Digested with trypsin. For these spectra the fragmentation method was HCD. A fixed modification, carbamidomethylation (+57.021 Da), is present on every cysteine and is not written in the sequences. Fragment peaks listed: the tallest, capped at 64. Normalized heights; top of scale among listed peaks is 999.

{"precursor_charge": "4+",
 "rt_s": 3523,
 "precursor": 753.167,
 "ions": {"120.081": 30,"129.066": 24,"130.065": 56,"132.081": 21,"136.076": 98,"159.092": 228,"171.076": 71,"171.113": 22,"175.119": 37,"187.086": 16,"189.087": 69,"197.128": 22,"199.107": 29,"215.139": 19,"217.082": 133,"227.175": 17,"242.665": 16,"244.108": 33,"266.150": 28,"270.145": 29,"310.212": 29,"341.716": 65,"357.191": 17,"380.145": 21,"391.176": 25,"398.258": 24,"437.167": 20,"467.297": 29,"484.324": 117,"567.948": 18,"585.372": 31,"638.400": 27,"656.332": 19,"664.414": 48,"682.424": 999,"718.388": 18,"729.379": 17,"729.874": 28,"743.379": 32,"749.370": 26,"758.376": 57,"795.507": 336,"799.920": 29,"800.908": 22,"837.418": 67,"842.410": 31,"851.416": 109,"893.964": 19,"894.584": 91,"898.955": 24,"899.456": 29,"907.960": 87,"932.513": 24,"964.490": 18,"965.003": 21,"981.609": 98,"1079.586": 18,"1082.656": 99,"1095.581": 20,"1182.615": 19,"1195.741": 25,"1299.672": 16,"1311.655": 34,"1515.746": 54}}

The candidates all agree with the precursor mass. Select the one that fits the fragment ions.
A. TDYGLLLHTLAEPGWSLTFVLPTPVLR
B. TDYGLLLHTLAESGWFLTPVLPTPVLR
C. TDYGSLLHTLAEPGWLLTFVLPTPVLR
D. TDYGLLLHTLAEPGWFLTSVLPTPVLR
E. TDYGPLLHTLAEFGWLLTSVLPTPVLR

E fits best.

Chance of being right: 0.99
Fragment matches:
120.081 immonium F
136.076 immonium Y
159.092 immonium W
171.113 internal PT-CO
175.119 y1
189.087 a2
197.128 internal PV
199.107 internal PT
215.139 internal TL
217.082 b2
227.175 internal LL
242.665 y4++
244.108 internal GW
310.212 internal VLP
341.716 y6++
357.191 internal GWL
380.145 b3
391.176 internal FGW
398.258 y7++
437.167 b4
467.297 y4-NH3
484.324 y4
585.372 y5
656.332 b12++
664.414 y6-H2O
682.424 y6
749.370 b14-H2O++
758.376 b14++
795.507 y7
842.410 b15-H2O++
851.416 b15++
894.584 y8
898.955 b16-H2O++
899.456 b16-H2O++ M+1
907.960 b16++
981.609 y9
1082.656 y10
1182.615 b11
1195.741 y11
1311.655 b12
1515.746 b14